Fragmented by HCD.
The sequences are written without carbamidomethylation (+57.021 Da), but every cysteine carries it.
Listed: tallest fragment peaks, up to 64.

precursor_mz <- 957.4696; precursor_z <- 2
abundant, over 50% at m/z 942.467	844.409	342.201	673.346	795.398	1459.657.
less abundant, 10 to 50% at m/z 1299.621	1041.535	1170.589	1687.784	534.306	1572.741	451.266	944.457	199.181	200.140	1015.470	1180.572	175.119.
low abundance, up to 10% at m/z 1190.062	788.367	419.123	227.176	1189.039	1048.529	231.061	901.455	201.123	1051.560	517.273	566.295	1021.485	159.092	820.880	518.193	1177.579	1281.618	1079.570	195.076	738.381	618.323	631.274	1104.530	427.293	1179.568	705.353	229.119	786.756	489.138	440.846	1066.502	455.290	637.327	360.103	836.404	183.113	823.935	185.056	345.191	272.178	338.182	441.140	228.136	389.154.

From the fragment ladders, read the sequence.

The precursor has m/z 957.4696 and charge 2+, which gives a neutral mass of 1912.925 Da.

y series | from C-terminus | start H2O + H+ (19.018):
y1 175.119: +156.101 = R
y2 338.182: +163.063 = Y
y3 451.266: +113.084 = L/I
y4 566.295: +115.029 = D
y5 637.327: +71.032 = A
y6 738.381: +101.054 = T
y7 795.398: +57.017 = G
y8 942.467: +147.069 = F
y9 1041.535: +99.068 = V
y10 1170.589: +129.054 = E
y11 1299.621: +129.032 = E
y12 1459.657: +160.036 = C(+57.02)
y13 1572.741: +113.084 = L/I
y14 1687.784: +115.043 = D
Difference between MH+ and the last y ion: 226.15 = residues not identified by this step

b ions, from the N-terminus, starting at a proton (1.007):
b2 227.176: +226.169 = maybe L/I + L/I
b3 342.201: +115.025 = D
b4 455.290: +113.089 = L/I

The steps fix [226.169]DLCEEVFGTADLYR, where a mass stands for residues that they leave open. I and L are not distinguished.

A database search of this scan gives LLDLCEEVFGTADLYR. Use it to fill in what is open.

The gap of 226.169 is LL, calculated 226.168.
Its calculated mass is 1912.924 Da, and the precursor gives 1912.925.

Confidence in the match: 0.99
Fragment ions: 175.12 = y1, 199.18 = a2, 201.12 = internal LD-CO, 227.18 = b2, 229.12 = internal LD, 338.18 = y2, 342.20 = b3, 419.12 = internal CEE, 427.29 = a4, 451.27 = y3, 455.29 = b4, 518.19 = internal DLCE, 566.30 = y4, 637.33 = y5, 738.38 = y6, 795.40 = y7, 942.47 = y8, 1041.54 = y9, 1170.59 = y10, 1281.62 = y11-H2O, 1299.62 = y11, 1459.66 = y12, 1572.74 = y13, 1687.78 = y14